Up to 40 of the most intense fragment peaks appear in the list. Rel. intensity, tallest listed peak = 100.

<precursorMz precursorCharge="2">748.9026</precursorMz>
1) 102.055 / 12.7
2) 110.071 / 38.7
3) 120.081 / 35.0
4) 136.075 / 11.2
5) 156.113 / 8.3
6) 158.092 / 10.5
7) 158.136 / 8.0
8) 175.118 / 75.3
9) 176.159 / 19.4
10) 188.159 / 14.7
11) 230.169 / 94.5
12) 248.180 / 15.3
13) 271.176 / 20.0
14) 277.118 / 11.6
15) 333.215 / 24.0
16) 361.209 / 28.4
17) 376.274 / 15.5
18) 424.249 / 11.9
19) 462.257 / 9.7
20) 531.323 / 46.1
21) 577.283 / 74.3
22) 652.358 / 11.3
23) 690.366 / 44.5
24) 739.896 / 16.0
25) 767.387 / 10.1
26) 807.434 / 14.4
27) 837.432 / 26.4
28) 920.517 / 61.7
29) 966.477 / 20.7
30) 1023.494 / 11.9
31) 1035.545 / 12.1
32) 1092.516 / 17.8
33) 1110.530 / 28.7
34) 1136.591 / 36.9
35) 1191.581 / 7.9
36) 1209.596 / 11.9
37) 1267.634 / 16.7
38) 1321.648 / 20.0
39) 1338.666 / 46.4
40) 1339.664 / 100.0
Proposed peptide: (+229.16)-MTDIFEGSVIR - confident, 99%
Modified residues: a TMT 6/10/11-plex tag on the N-terminus | Theoretical neutral mass: 1495.7908 Da | Error: -0.1 ppm | Explained intensity: 68% | Bond coverage: 10 of 10 | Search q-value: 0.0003 | Source protein: Exosome RNA helicase MTR4 (NEMVEDRAFT_v1g234599, A7RX65) | Residues: 974-984 | Organism: Nematostella vectensis | Observed mass: 1495.791 Da
Marked peaks:
immonium E	102.06
immonium F	120.08
y1-17	158.09
y1	175.12
cleaved tag	230.17
y2-17	271.18
internal FE	277.12
a1	333.22
b1	361.21
b2	462.26
y5	531.32
b3	577.28
b4	690.37
precursor-18(2+)	739.90
y7	807.43
b5	837.43
y8	920.52
b6	966.48
b7	1023.49
y9	1035.55
b8-18	1092.52
b8	1110.53
y10	1136.59
b9-18	1191.58
b9	1209.60

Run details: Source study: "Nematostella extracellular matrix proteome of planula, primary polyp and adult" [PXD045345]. Species: Nematostella vectensis. The sample: material: decellularized mesoglea (extracellular matrix). Digestion was done with trypsin. The instrument was Q Exactive.